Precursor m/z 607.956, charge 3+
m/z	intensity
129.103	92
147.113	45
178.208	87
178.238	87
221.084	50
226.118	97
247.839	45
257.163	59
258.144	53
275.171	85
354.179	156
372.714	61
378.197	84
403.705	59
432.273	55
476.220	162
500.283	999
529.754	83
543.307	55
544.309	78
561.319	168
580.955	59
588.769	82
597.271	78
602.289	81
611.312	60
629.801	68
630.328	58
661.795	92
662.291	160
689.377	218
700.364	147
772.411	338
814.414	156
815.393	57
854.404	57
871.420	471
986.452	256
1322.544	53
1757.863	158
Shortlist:
#1 RKFEQM[Oxidation]N[Deamidated]GNAEPQQK | 98%
PTMs: oxidation on M6 and deamidation on N7
Explained intensity: 75%
From protein: Myb-binding protein 1A-like protein (LOC113502868, A0A7E5WJ99)
Protein positions: 1108-1122
Species: Trichoplusia ni
Order taken from the database: R1-F3, P12-Q13
Ions assigned:
129.103	92	y1-H2O
147.113	45	y1
178.208	87	?
178.238	87	?
221.084	50	?
226.118	97	int PQ
247.839	45	?
257.163	59	y2-H2O
258.144	53	y2-NH3
275.171	85	y2
354.179	156	int PQQ
372.714	61	?
378.197	84	?
403.705	59	?
432.273	55	b3
476.220	162	b7(2+)
500.283	999	y4
529.754	83	?
543.307	55	b4-H2O
544.309	78	?
561.319	168	b4
580.955	59	?
588.769	82	?
597.271	78	b10(2+)
602.289	81	precursor-NH3(3+)
611.312	60	y5-H2O
629.801	68	?
630.328	58	?
661.795	92	b11(2+)
662.291	160	?
689.377	218	b5
700.364	147	y6
772.411	338	b6-CH4SO
814.414	156	y7
815.393	57	?
854.404	57	y8-NH3
871.420	471	y8
986.452	256	y9
1322.544	53	?
1757.863	158	?

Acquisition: Species listed for the study: Spodoptera frugiperda and Trichoplusia ni. enzyme=trypsin. Where isotope peaks gave a fragment's charge, it was converted to its singly charged m/z.